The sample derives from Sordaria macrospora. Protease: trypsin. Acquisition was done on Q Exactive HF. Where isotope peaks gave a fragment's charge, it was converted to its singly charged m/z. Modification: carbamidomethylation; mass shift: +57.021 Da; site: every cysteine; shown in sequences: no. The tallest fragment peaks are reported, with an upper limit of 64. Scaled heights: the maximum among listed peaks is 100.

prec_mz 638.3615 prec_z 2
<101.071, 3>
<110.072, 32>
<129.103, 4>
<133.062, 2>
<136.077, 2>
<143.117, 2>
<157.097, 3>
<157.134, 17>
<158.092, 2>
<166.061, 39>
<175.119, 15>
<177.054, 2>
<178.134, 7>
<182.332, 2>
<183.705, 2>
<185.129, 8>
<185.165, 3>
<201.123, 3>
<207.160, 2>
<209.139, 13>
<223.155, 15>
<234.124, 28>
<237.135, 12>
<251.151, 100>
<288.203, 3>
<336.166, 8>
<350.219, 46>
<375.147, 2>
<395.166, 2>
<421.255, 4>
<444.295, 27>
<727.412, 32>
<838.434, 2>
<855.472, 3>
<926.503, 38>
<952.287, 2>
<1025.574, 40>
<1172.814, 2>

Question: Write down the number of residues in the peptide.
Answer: 12 residues in total.

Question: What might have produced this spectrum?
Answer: IHVAQPADGVLR, very strong

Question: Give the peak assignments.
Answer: Q immonium = 101.071; H immonium = 110.072; internal-GV-CO = 129.103; internal-GV = 157.097; y1-NH3 = 158.092; y1 = 175.119; internal-HV-CO = 209.139; a2 = 223.155; internal-HV = 237.135; b2 = 251.151; y2 = 288.203; b3 = 350.219; b4 = 421.255; y4 = 444.295; y7 = 727.412; y8-NH3 = 838.434; y8 = 855.472; y9 = 926.503; y10 = 1025.574

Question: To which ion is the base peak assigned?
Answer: m/z 251.151, ion b2, the first 2 residues (IH), charge 1+.

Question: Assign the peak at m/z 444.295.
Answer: The ion y4 accounts for m/z 444.295: the last 4 residues (GVLR), charge 1+.